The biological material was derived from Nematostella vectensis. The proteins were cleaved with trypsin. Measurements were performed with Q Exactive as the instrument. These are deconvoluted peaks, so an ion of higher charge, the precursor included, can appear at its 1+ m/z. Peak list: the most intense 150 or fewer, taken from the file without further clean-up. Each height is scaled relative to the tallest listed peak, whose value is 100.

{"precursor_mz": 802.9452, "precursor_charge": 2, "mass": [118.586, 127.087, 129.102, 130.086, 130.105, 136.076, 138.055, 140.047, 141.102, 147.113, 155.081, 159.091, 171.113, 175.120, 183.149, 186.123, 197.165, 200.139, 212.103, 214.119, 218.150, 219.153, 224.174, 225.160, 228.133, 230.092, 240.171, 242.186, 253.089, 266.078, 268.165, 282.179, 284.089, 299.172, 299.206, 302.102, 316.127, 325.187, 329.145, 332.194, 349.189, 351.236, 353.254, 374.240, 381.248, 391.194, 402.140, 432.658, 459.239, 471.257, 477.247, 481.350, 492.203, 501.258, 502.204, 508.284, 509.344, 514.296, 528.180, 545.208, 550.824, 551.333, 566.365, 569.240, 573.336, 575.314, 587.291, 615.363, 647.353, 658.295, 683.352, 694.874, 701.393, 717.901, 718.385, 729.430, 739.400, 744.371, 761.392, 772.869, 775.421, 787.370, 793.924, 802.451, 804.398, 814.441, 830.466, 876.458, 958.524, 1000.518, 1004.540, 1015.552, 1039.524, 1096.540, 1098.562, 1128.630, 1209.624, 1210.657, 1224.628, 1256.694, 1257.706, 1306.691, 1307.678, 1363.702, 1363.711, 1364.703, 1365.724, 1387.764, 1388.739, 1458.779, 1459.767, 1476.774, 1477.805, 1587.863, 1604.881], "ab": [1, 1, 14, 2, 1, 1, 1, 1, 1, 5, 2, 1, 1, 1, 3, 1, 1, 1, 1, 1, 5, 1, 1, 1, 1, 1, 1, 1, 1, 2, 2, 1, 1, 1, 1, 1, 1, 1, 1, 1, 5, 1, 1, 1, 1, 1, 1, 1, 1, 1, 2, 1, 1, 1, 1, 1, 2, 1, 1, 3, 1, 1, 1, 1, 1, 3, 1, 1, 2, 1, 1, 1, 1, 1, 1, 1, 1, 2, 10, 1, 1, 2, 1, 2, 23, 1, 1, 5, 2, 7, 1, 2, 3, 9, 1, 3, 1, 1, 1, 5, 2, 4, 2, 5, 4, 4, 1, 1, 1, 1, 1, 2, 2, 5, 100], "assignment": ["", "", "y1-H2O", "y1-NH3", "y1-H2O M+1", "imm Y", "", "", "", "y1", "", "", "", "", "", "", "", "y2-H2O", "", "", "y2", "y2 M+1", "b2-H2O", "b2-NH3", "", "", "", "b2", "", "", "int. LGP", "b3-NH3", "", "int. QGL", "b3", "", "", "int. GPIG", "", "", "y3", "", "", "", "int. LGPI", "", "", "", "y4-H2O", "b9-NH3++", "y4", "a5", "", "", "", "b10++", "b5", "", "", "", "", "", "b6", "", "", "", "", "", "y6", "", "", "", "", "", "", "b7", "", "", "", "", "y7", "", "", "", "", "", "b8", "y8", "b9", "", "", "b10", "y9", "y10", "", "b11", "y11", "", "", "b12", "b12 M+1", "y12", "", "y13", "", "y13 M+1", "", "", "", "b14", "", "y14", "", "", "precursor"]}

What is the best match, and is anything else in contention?
KLGPIGYTQGLQMAK (prob. 99%)

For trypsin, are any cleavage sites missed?
Cleavage was missed after K1, for a total of 1.

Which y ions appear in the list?
y1, y2, y3, y4, y6, y7, y8, y9, y10, y11, y12, y13 and y14.

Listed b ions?
b2, b3, b5, b6, b7, b8, b9, b10, b11, b12 and b14.

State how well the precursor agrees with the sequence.
The calculated m/z comes out at 802.9451, for an error of +0.2 ppm.